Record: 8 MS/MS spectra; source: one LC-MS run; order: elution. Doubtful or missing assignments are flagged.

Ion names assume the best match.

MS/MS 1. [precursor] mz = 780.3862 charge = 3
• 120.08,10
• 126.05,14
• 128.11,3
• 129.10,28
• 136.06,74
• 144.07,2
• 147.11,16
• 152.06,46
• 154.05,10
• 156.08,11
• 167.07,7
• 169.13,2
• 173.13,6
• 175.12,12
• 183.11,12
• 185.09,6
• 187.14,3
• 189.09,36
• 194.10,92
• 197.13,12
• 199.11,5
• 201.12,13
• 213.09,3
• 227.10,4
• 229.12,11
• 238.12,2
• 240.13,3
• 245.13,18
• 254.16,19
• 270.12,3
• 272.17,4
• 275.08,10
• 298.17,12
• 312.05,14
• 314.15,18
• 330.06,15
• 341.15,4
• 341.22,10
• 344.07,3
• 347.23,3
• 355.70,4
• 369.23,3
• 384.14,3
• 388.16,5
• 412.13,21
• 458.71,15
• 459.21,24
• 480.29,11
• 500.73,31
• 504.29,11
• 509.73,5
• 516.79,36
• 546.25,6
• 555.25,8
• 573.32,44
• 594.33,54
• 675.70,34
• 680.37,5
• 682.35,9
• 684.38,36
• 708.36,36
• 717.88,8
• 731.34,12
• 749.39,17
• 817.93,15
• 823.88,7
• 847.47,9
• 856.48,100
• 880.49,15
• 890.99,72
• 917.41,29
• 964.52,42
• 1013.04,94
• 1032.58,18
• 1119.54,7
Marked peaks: 120.08: Imm-F | 129.10: y(1)-H2O | 147.11: y(1) | 189.09: a(2) | 298.17: int PSL | 347.23: y(3) | 355.70: y(6)²⁺ | 412.13: int PFS(ph) | 516.79: y(9)²⁺ | 573.32: y(5) | 680.37: int PSLRPE | 708.36: y(18)³⁺ | 847.47: y(15)-H2O²⁺ | 856.48: y(15)²⁺ | 890.99: y(16)-H3PO4²⁺ | 964.52: y(17)-H3PO4²⁺ | 1013.04: y(18)-H3PO4²⁺ | 1032.58: y(9)
What it could be:
1. SEPFS(ph)PSLRPEPPKHPESIK: 85%
2. other: 15%
Precursor error: +0.4 ppm

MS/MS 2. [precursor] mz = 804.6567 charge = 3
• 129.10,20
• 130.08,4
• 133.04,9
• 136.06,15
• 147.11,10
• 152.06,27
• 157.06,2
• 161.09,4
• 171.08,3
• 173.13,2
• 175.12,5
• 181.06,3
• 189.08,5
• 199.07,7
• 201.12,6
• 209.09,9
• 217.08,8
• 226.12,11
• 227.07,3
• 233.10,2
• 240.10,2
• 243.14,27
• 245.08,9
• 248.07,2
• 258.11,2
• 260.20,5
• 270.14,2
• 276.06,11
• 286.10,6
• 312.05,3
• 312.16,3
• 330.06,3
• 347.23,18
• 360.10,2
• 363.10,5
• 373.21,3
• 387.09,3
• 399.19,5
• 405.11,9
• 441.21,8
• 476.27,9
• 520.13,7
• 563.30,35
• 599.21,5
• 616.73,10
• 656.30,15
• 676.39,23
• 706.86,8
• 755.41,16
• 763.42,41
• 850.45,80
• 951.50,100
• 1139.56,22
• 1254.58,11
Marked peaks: 129.10: y(1)-H2O | 130.08: y(1)-NH3 | 133.04: Imm-C(cam) | 147.11: y(1) | 173.13: int SL-CO | 199.07: int ES-H2O | 201.12: int SL | 217.08: int ES | 226.12: b(2)-NH3 | 227.07: int DE-H2O | 233.10: int MT | 243.14: b(2) | 245.08: int DE | 248.07: int C(cam)D-CO | 260.20: y(2) | 276.06: int C(cam)D | 312.16: b(3)-H3PO4 | 347.23: y(3) | 360.10: int DED | 373.21: y(7)-H2O²⁺ | 387.09: int C(cam)DE-H2O | 405.11: int C(cam)DE | 441.21: b(4)-H3PO4 | 476.27: y(4) | 520.13: int C(cam)DED | 563.30: y(5) | 616.73: b(11)-H3PO4²⁺ | 656.30: b(6)-H3PO4 | 676.39: y(6) | 763.42: y(7) | 850.45: y(8) | 951.50: y(9) | 1139.56: y(11) | 1254.58: y(12)
What it could be:
1. NKS(ph)ESQC(cam)DEDGMTSSLSESLK: 80%
2. NKSES(ph)QC(cam)DEDGMTSSLSESLK: 20%
The doubt is over which residue is modified.

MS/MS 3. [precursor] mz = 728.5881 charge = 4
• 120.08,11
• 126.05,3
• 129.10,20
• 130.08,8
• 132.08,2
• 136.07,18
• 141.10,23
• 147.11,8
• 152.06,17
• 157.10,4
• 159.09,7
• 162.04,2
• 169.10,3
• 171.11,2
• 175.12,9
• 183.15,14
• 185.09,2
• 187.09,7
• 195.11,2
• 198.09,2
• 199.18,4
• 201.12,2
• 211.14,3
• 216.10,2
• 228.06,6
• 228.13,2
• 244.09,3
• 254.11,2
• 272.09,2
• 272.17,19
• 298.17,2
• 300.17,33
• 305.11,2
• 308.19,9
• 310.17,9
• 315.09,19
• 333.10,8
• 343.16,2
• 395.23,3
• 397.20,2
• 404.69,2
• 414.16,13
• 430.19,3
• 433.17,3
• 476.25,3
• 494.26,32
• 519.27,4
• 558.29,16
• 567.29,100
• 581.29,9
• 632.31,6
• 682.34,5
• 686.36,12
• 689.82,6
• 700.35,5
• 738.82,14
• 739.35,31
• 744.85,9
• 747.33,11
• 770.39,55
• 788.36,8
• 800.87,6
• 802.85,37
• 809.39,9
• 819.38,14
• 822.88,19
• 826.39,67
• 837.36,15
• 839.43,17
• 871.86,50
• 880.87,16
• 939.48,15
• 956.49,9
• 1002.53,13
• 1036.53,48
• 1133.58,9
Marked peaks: 129.10: y(1)-H2O | 147.11: y(1) | 157.10: int SP-CO | 159.09: Imm-W | 183.15: int PL-CO | 185.09: int SP | 195.11: int PP | 198.09: int QS-H2O | 201.12: int SL | 211.14: int PL | 216.10: int QS | 244.09: int DQ | 272.17: a(2) | 298.17: int PLS | 300.17: b(2) | 308.19: int PPL | 310.17: y(2) | 343.16: int GTSP | 395.23: int SPPL | 397.20: y(3) | 404.69: y(8)-H2O²⁺ | 476.25: y(4)-H2O | 494.26: y(4) | 558.29: y(11)-H2O²⁺ | 567.29: y(11)²⁺ | 581.29: y(5) | 632.31: b(11)-H3PO4²⁺ | 682.34: y(6) | 689.82: b(12)-H3PO4²⁺ | 738.82: b(12)²⁺ | 739.35: y(7) | 802.85: b(13)²⁺ | 826.39: y(8) | 837.36: b(14)-H2O²⁺ | 880.87: b(15)-H2O²⁺ | 939.48: y(9) | 1036.53: y(10) | 1133.58: y(11)
What it could be:
1. LWYT(ph)AAHHTSLDQSSPPLSGTSPSYK: 35%
2. LWYTAAHHTS(ph)LDQSSPPLSGTSPSYK: 35%
3. LWYTAAHHT(ph)SLDQSSPPLSGTSPSYK: 25%
The doubt is over which residue is modified.

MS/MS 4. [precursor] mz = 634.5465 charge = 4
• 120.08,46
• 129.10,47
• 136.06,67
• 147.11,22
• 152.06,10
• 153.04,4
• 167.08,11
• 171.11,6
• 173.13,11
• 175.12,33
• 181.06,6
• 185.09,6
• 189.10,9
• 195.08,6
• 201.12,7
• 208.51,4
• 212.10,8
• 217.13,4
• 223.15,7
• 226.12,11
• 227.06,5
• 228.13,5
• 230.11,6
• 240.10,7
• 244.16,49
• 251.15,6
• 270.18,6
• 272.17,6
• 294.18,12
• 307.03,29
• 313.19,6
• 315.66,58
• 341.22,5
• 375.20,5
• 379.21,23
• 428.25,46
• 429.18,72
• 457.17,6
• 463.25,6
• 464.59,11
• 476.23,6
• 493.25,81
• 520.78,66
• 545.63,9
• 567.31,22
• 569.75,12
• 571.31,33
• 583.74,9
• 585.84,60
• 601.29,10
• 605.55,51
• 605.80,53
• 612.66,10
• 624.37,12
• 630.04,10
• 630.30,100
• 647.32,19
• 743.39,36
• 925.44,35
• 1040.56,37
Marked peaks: 120.08: Imm-F | 167.08: int PS-H2O | 173.13: int SL-CO | 175.12: y(1) | 185.09: int PS | 201.12: int SL | 223.15: int HI-CO | 230.11: a(2) | 240.10: b(2)-H2O | 251.15: int HI | 315.66: y(5)²⁺ | 379.21: y(3) | 463.25: y(8)-H2O²⁺ | 464.59: y(12)³⁺ | 476.23: y(4)-NH3 | 493.25: y(4) | 520.78: y(9)²⁺ | 545.63: y(14)³⁺ | 571.31: y(10)²⁺ | 630.04: parent-H2O⁴⁺ | 630.30: y(5) | 743.39: y(6) | 1040.56: y(9)
What it could be:
1. QES(ph)FEAEKDHITPSLLHNGFR: 85%
2. QESFEAEKDHIT(ph)PSLLHNGFR: 5%
The doubt is over which residue is modified.
Precursor error: -0.9 ppm

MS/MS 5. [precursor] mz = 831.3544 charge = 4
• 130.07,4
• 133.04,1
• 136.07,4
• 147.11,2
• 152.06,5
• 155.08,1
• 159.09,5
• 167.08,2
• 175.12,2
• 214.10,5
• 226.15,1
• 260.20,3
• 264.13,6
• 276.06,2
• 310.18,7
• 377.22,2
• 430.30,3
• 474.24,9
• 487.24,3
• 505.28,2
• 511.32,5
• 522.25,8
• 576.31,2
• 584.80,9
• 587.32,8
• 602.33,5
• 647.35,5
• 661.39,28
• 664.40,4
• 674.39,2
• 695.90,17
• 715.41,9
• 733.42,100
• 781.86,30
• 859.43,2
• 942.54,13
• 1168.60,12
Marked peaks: 133.04: a(1) | 147.11: y(1) | 159.09: Imm-W | 276.06: b(2) | 310.18: y(2) | 522.25: y(4) | 584.80: y(10)²⁺ | 1168.60: y(10)
What it could be:
1. C(cam)DDS(ph)PRTPSNTPSAEADWSPGLELHPDYK: 15%
2. C(cam)DDSPRTPSNTPSAEADWS(ph)PGLELHPDYK: 15%
3. C(cam)DDSPRTPSNT(ph)PSAEADWSPGLELHPDYK: 10%
4. C(cam)DDSPRT(ph)PSNTPSAEADWSPGLELHPDYK: 10%
5. other: 50%
The doubt is over which residue is modified.

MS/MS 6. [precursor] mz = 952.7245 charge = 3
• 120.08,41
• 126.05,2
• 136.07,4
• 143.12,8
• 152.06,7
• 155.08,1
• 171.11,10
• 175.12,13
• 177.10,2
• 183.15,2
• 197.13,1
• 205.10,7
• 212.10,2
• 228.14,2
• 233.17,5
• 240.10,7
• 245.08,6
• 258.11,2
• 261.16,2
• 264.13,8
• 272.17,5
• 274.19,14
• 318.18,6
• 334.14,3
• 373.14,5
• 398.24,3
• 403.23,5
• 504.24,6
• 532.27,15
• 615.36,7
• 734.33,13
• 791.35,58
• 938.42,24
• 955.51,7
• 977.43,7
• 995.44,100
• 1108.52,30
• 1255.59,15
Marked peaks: 120.08: Imm-F | 143.12: a(2) | 171.11: b(2) | 175.12: y(1) | 177.10: int FG-CO | 205.10: int FG | 233.17: int FL-CO | 240.10: int EQ-H2O | 245.08: int ED | 258.11: int EQ | 261.16: int FL | 274.19: y(2) | 318.18: b(3) | 334.14: int FGE | 373.14: int DEQ | 403.23: y(3) | 504.24: b(5) | 532.27: y(4) | 734.33: y(6) | 791.35: y(7) | 938.42: y(8) | 977.43: y(9)-H2O | 995.44: y(9) | 1108.52: y(10) | 1255.59: y(11)
What it could be:
1. AVFGESGGGGGS(ph)GEDEQFLGFGSDEEVR: 45%
2. AVFGES(ph)GGGGGSGEDEQFLGFGSDEEVR: 45%
The doubt is over which residue is modified.

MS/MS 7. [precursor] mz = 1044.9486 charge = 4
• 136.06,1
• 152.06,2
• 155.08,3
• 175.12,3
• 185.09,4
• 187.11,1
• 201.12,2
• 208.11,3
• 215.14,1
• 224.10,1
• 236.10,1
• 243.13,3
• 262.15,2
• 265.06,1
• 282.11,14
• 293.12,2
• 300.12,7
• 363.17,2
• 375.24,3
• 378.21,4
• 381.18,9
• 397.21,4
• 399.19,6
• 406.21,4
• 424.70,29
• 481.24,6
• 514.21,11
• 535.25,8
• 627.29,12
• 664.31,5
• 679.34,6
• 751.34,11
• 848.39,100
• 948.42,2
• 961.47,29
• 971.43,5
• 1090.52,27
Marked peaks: 155.08: int PG | 175.12: y(1) | 185.09: a(2) | 187.11: int SV | 201.12: int LS | 215.14: int IT | 243.13: int LE | 262.15: y(2) | 265.06: int S(ph)P | 282.11: b(3)-H2O | 300.12: b(3) | 375.24: y(3) | 381.18: b(4)-H2O | 397.21: int PGLE | 399.19: b(4) | 424.70: y(7)²⁺ | 481.24: y(8)²⁺ | 514.21: b(5) | 627.29: b(6) | 664.31: y(5) | 679.34: y(12)²⁺ | 751.34: y(6) | 848.39: y(7) | 961.47: y(8) | 971.43: b(9) | 1090.52: y(9)
What it could be:
1. DPSVDITQDLVDESEEERFDDMSS(ph)PGLELPSC(cam)ELSR: 60%
2. DPSVDITQDLVDES(ph)EEERFDDMSSPGLELPSC(cam)ELSR: 15%
3. DPSVDITQDLVDESEEERFDDMS(ph)SPGLELPSC(cam)ELSR: 15%
The doubt is over which residue is modified.

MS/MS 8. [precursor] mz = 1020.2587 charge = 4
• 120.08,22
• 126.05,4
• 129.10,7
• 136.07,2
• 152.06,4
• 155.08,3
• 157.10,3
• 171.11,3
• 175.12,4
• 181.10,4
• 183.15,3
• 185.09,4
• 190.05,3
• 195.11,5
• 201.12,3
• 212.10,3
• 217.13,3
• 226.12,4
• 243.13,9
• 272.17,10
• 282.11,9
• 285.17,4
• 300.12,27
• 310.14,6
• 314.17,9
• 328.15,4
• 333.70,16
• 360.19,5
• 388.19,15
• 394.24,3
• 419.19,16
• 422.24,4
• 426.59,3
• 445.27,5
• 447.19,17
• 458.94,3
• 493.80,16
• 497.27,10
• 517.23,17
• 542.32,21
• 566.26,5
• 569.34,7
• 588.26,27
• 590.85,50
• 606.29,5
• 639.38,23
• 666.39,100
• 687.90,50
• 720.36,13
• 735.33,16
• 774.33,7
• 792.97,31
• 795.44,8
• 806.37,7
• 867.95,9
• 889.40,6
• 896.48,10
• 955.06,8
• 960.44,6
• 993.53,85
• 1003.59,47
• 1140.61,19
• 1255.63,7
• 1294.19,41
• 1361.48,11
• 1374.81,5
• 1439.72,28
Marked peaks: 120.08: Imm-F | 171.11: int VA | 175.12: y(1) | 195.11: int PP | 212.10: int PN | 226.12: int PQ | 243.13: int LE | 314.17: int LEA | 360.19: a(3) | 388.19: b(3) | 394.24: y(11)³⁺ | 419.19: int EAFA | 422.24: int PPQV | 426.59: y(12)³⁺ | 445.27: y(8)²⁺ | 458.94: y(13)³⁺ | 493.80: y(9)²⁺ | 517.23: b(4) | 542.32: y(10)²⁺ | 588.26: b(5) | 590.85: y(11)²⁺ | 639.38: y(12)²⁺ | 687.90: y(13)²⁺ | 735.33: b(6) | 792.97: y(15)²⁺ | 806.37: b(7) | 955.06: y(18)²⁺ | 960.44: b(9)-H2O | 1003.59: y(19)²⁺ | 1294.19: y(25)-H3PO4²⁺ | 1374.81: y(13)
What it could be:
1. (pyro)-QYLEAFATATASGVPNGEDS(ph)PPQVPLPPPPPPPPRPVAR: 85%
2. other: 15%
Precursor error: +0.5 ppm

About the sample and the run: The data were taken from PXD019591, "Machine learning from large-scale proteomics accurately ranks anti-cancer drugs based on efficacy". The biological source of the sample is Homo sapiens. The sample: material: cancer cell line. The protease used was trypsin. The instrument was Q Exactive Plus.